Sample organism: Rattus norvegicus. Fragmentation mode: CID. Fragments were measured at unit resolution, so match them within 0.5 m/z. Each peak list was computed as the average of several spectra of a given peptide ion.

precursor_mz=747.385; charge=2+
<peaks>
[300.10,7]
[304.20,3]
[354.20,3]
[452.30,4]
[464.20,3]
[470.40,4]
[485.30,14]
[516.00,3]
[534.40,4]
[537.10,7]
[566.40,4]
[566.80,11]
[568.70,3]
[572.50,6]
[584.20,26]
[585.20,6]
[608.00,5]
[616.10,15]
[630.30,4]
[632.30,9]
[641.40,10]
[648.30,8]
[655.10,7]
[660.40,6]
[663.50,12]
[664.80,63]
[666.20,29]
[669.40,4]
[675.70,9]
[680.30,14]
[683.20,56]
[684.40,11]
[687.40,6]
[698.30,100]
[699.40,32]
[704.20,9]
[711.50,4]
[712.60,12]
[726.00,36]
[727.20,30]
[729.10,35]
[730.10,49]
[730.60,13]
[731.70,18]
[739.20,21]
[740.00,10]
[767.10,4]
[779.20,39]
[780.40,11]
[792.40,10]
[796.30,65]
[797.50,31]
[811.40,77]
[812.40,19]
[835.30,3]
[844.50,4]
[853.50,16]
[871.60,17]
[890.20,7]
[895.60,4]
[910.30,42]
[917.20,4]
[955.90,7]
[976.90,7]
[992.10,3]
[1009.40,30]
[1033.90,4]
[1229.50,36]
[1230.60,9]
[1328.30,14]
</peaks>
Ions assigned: [(641.40, "y6"), (698.30, "y7"), (811.40, "y8"), (910.30, "y9"), (1009.40, "y10"), (485.30, "b5"), (584.20, "b6"), (683.20, "b7"), (796.30, "b8"), (853.50, "b9"), (1229.50, "b13"), (666.20, "b7-NH3"), (835.30, "b9-H2O"), (585.20, "b6 M+1"), (699.40, "y7 M+1"), (812.40, "y8 M+1"), (1230.60, "b13 M+1")]
Matches:
1. LNAGEVVIGDGGFVF (confident)
Modified residues: none
Chemical formula: C69H104N16O21
Matched intensity: 47%
Backbone bonds with an ion: 6 of 14
Protein match: Betaine--homocysteine S-methyltransferase 1 (Bhmt, O09171)
Species: Rattus norvegicus